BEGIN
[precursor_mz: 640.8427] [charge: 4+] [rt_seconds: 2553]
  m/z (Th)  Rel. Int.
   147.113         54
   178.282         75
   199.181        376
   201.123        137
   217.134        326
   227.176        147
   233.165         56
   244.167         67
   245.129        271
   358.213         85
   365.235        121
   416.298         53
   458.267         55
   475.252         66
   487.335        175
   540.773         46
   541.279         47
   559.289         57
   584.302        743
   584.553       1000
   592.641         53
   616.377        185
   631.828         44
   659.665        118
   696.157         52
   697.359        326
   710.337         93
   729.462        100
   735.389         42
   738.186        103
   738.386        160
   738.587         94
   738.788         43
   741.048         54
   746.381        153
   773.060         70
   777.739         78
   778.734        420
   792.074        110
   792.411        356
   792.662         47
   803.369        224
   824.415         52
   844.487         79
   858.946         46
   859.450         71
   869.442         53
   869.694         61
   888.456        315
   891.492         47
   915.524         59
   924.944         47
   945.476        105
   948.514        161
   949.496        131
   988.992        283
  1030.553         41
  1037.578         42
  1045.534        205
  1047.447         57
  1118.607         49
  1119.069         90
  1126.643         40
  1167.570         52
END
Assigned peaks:
mz,ion
147.113,y1
416.298,y3
487.335,y4
616.377,y5
729.462,y6
365.235,y6++
844.487,y7
915.524,y8
458.267,y8++
1030.553,y9
888.456,y15++
592.641,y15+++
945.476,y16++
988.992,y17++
659.665,y17+++
1045.534,y18++
697.359,y18+++
1119.069,y19++
746.381,y19+++
778.734,y20+++
584.302,y20++++
227.176,b2
858.946,b15++
199.181,a2
201.123,internal-LS
217.134,internal-PF-CO
245.129,internal-PF
358.213,internal-LPF
559.289,internal-PFLSN
584.553,y20++++ isotope
859.450,b15++ isotope
Top hit: LLPFLSNPYRNQSDADLEALRK
Assignment confidence: 99%
Mods: none
Elemental formula: C114H182N32O35
Monoisotopic mass: 2559.3445 Da
Mass error: -1.1 ppm
Explained intensity: 70%
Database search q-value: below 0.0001
Measured neutral mass: 2559.342 Da
Residues the ladder does not order: P8-S13, L20-R21

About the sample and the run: The study covers Homo sapiens and Mus musculus. Experimental condition: genotype: JMJD5 catalytically dead mutant. The digesting enzyme was trypsin. Spectra from Orbitrap Fusion Lumos, fragmentation method HCD.